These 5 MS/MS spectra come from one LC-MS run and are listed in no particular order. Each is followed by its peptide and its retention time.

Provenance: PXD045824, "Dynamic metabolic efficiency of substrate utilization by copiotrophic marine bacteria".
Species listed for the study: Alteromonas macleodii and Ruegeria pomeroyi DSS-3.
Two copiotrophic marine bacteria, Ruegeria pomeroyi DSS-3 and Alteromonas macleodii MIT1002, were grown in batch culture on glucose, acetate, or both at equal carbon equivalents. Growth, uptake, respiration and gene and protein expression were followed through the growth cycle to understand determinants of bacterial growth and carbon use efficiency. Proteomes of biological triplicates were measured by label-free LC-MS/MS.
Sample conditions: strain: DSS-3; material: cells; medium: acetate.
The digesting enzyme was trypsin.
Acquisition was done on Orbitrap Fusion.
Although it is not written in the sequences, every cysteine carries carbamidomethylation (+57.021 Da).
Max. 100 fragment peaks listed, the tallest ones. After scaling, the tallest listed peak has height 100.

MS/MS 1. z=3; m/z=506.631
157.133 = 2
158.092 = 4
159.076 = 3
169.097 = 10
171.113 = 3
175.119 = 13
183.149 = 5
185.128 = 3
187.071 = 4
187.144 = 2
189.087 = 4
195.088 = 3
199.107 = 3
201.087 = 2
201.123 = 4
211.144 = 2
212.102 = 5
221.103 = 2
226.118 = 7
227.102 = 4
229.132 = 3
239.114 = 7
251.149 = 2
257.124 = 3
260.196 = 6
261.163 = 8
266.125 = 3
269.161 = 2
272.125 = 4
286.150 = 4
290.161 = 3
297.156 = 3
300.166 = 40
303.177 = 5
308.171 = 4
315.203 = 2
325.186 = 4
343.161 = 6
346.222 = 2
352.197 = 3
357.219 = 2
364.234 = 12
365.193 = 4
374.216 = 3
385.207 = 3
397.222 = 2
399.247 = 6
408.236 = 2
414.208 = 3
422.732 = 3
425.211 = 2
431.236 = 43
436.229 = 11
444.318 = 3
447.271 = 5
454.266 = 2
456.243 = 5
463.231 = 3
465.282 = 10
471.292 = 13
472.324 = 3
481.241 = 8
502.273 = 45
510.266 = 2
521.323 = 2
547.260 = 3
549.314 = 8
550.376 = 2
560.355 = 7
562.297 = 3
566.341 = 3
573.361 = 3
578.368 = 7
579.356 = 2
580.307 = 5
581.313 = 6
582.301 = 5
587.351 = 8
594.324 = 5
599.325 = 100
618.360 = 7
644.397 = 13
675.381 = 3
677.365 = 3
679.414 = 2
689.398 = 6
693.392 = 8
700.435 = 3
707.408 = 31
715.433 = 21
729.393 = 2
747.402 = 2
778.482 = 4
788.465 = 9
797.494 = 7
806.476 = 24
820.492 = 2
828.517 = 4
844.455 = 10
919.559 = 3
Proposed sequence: LIHTLEVLPAGAGAR (prob. 99%)
Interpreted peaks: 175.119 is y(1), 303.177 is y(3), 374.216 is y(4), 431.236 is y(5), 502.273 is y(6), 599.325 is y(7), 300.166 is y(7)++, 364.234 is b(3), 465.282 is b(4), 578.368 is b(5), 707.408 is b(6), 806.476 is b(7), 919.559 is b(8), 158.092 is y(1)-NH3, 229.132 is y(2)-NH3, 286.150 is y(3)-NH3, 414.208 is y(5)-NH3, 582.301 is y(7)-NH3, 346.222 is b(3)-H2O, 447.271 is b(4)-H2O, 560.355 is b(5)-H2O, 689.398 is b(6)-H2O, 788.465 is b(7)-H2O, 679.414 is a(6), 778.482 is a(7), 169.097 is internal-PA, 183.149 is internal-LP-CO, 211.144 is internal-LP, 221.103 is internal-HT-H2O, 226.118 is internal-PAG, 239.114 is internal-HT, 251.149 is internal-IH, 257.124 is internal-AGAG, 297.156 is internal-PAGA, 352.197 is internal-IHT, 425.211 is internal-PAGAGA, 481.241 is internal-HTLE
Probably co-isolated: AVHGALQPEFPNLK (3+), giving 171.113 is b(2), 260.196 is y(2), 308.171 is b(3), 365.193 is b(4), 436.229 is b(5), 471.292 is y(4), 549.314 is b(6), 618.360 is y(5), 747.402 is y(6), 844.455 is y(7)
Retention time: 79.7 min

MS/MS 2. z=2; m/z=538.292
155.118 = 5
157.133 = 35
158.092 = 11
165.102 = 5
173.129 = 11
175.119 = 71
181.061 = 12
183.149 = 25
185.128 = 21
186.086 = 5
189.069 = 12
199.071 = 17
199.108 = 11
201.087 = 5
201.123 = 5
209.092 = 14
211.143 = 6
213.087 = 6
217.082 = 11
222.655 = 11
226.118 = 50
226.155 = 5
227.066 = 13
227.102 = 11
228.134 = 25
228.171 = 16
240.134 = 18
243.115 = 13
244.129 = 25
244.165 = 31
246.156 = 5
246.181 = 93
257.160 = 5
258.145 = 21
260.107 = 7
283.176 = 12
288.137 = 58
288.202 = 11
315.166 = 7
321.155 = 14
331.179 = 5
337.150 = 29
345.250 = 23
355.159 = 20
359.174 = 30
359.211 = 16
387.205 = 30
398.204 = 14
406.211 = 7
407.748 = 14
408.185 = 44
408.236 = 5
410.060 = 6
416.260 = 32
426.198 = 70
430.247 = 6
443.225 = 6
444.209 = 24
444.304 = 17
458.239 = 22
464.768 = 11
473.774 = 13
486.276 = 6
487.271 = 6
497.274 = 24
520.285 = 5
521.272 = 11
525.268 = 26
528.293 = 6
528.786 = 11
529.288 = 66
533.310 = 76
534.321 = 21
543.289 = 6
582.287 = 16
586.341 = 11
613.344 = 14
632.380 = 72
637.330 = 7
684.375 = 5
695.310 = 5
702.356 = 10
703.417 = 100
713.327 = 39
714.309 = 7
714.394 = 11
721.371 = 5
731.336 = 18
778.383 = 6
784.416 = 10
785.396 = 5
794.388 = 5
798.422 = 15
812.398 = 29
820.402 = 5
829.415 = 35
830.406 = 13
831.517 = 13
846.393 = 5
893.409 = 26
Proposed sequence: EDKAVGMVVK (prob. 99%)
Interpreted peaks: 246.181 is y(2), 345.250 is y(3), 533.310 is y(5), 632.380 is y(6), 703.417 is y(7), 831.517 is y(8), 416.260 is y(8)++, 473.774 is y(9)++, 444.209 is b(4), 731.336 is b(7), 830.406 is b(8), 228.171 is y(2)-H2O, 407.748 is y(8)-NH3++, 464.768 is y(9)-H2O++, 227.066 is b(2)-H2O, 355.159 is b(3)-H2O, 426.198 is b(4)-H2O, 525.268 is b(5)-H2O, 582.287 is b(6)-H2O, 713.327 is b(7)-H2O, 714.309 is b(7)-NH3, 812.398 is b(8)-H2O, 217.082 is a(2), 529.288 is precursor-H2O++, 189.069 is internal-GM, 228.134 is internal-AVG, 244.129 is internal-DK, 288.137 is internal-VGM, 315.166 is internal-DKA, 359.174 is internal-AVGM, 387.205 is internal-VGMV
Retention time: 44.5 min

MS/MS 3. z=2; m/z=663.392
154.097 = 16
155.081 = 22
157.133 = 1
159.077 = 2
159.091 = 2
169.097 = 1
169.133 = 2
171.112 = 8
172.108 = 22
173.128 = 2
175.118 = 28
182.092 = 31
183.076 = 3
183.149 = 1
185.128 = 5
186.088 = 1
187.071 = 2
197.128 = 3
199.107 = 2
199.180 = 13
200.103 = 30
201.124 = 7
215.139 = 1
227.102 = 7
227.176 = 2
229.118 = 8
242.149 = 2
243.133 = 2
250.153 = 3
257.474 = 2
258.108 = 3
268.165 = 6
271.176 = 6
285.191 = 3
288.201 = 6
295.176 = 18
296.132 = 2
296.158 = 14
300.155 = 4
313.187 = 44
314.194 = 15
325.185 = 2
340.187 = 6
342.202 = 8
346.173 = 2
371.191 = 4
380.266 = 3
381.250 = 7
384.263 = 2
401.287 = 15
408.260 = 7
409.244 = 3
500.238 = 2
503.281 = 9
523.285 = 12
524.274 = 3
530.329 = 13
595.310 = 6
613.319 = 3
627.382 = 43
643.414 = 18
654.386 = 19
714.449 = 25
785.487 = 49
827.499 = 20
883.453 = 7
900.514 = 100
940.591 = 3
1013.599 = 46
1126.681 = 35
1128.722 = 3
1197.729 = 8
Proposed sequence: QALIDAALELIR (prob. 99%)
Interpreted peaks: 175.118 is y(1), 288.201 is y(2), 401.287 is y(3), 530.329 is y(4), 643.414 is y(5), 714.449 is y(6), 785.487 is y(7), 900.514 is y(8), 1013.599 is y(9), 1126.681 is y(10), 1197.729 is y(11), 200.103 is b(2), 313.187 is b(3), 271.176 is y(2)-NH3, 384.263 is y(3)-NH3, 182.092 is b(2)-H2O, 183.076 is b(2)-NH3, 295.176 is b(3)-H2O, 296.158 is b(3)-NH3, 408.260 is b(4)-H2O, 409.244 is b(4)-NH3, 523.285 is b(5)-H2O, 524.274 is b(5)-NH3, 595.310 is b(6)-NH3, 172.108 is a(2), 285.191 is a(3), 654.386 is precursor-H2O++, 157.133 is internal-AL-CO, 159.077 is internal-DA-CO, 185.128 is internal-AL, 187.071 is internal-DA, 199.180 is internal-LI-CO, 201.124 is internal-ID-CO, 215.139 is internal-LE-CO, 227.176 is internal-LI, 229.118 is internal-ID, 243.133 is internal-LE, 258.108 is internal-DAA, 300.155 is internal-IDA, 342.202 is internal-LID, 371.191 is internal-IDAA
Retention time: 136.7 min

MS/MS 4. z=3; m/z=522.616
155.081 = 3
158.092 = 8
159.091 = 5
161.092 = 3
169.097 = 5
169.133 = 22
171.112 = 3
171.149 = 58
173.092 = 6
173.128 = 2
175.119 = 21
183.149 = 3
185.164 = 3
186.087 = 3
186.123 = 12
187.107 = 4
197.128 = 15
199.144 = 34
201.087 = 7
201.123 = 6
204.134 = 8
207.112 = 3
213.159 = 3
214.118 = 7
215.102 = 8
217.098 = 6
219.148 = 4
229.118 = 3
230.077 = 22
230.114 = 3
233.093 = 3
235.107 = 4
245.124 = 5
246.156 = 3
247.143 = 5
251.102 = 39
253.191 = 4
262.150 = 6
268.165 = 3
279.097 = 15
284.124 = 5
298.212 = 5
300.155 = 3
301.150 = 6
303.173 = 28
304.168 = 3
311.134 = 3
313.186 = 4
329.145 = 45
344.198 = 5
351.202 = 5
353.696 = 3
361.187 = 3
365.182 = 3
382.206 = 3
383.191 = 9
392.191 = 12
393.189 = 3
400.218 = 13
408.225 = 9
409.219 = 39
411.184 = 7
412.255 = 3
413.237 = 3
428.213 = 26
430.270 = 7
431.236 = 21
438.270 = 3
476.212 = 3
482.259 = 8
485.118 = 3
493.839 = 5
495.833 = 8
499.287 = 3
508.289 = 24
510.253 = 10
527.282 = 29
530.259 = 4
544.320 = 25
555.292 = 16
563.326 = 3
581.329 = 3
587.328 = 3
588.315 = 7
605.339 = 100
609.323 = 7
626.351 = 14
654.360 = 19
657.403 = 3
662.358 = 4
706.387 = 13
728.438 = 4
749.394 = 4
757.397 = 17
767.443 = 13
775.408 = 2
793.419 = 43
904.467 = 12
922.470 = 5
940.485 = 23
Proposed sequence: VVVDNVFSTPVFSR (prob. 99%)
Interpreted peaks: 175.119 is y(1), 262.150 is y(2), 409.219 is y(3), 508.289 is y(4), 605.339 is y(5), 303.173 is y(5)++, 706.387 is y(6), 353.696 is y(6)++, 793.419 is y(7), 940.485 is y(8), 199.144 is b(2), 298.212 is b(3), 413.237 is b(4), 527.282 is b(5), 626.351 is b(6), 158.092 is y(1)-NH3, 245.124 is y(2)-NH3, 392.191 is y(3)-NH3, 587.328 is y(5)-H2O, 588.315 is y(5)-NH3, 775.408 is y(7)-H2O, 922.470 is y(8)-H2O, 510.253 is b(5)-NH3, 609.323 is b(6)-NH3, 171.149 is a(2), 499.287 is a(5), 169.133 is internal-PV-CO, 186.123 is internal-NV-CO, 187.107 is internal-VD-CO, 197.128 is internal-PV, 207.112 is internal-FS-CO, 214.118 is internal-NV, 215.102 is internal-VD, 217.098 is internal-FS-H2O, 219.148 is internal-VF-CO, 230.077 is internal-DN, 235.107 is internal-FS, 247.143 is internal-VF, 329.145 is internal-VDN, 344.198 is internal-PVF, 361.187 is internal-NVF, 428.213 is internal-VVDN, 476.212 is internal-DNVF
Retention time: 108.0 min

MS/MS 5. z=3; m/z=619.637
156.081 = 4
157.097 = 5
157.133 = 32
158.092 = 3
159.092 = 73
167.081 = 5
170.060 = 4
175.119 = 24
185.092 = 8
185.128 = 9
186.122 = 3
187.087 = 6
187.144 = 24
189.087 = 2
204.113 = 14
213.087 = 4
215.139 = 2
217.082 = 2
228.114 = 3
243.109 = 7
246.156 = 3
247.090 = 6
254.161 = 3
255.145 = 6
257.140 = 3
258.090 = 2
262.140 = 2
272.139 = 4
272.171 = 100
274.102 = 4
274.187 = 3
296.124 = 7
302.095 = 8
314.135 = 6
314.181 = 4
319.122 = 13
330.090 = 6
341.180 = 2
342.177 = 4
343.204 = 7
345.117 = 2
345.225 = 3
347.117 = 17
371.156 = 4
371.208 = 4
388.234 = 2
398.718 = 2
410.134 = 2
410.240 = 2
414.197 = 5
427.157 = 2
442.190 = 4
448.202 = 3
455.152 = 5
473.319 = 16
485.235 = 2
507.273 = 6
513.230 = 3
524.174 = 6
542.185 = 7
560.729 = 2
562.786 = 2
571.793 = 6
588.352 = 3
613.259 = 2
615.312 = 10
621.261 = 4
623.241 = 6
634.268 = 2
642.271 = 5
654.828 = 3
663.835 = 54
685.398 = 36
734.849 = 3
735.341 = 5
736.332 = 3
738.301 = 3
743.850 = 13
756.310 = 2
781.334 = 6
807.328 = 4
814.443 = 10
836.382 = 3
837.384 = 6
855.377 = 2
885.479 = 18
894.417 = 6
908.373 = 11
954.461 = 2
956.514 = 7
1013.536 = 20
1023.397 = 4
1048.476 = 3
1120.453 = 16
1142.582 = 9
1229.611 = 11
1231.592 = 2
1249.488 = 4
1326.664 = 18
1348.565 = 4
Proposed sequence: AIWCPSEGAAEPDKVAR (prob. 99%)
Interpreted peaks: 175.119 is y(1), 246.156 is y(2), 345.225 is y(3), 473.319 is y(4), 588.352 is y(5), 685.398 is y(6), 343.204 is y(6)++, 814.443 is y(7), 885.479 is y(8), 956.514 is y(9), 1013.536 is y(10), 507.273 is y(10)++, 1142.582 is y(11), 571.793 is y(11)++, 1229.611 is y(12), 615.312 is y(12)++, 1326.664 is y(13), 663.835 is y(13)++, 743.850 is y(14)++, 185.128 is b(2), 371.208 is b(3), 158.092 is y(1)-NH3, 398.718 is y(7)-H2O++, 562.786 is y(11)-H2O++, 654.828 is y(13)-H2O++, 734.849 is y(14)-H2O++, 735.341 is y(14)-NH3++, 513.230 is b(4)-H2O, 157.133 is a(2), 157.097 is internal-PS-CO, 167.081 is internal-PS-H2O, 185.092 is internal-PS, 189.087 is internal-SE-CO, 213.087 is internal-PD, 217.082 is internal-SE, 258.090 is internal-CP, 274.102 is internal-SEG, 296.124 is internal-PSE-H2O, 314.135 is internal-PSE, 319.122 is internal-WC-CO, 341.180 is internal-PDK, 347.117 is internal-WC, 371.156 is internal-PSEG, 442.190 is internal-PSEGA, 159.092 is Imm-W
Probably co-isolated: GANVIFADADDK (2+), giving 243.109 is b(3), 262.140 is y(2), 342.177 is b(4), 448.202 is y(4), 634.268 is y(6), 781.334 is y(7), 894.417 is y(8)
Retention time: 70.6 min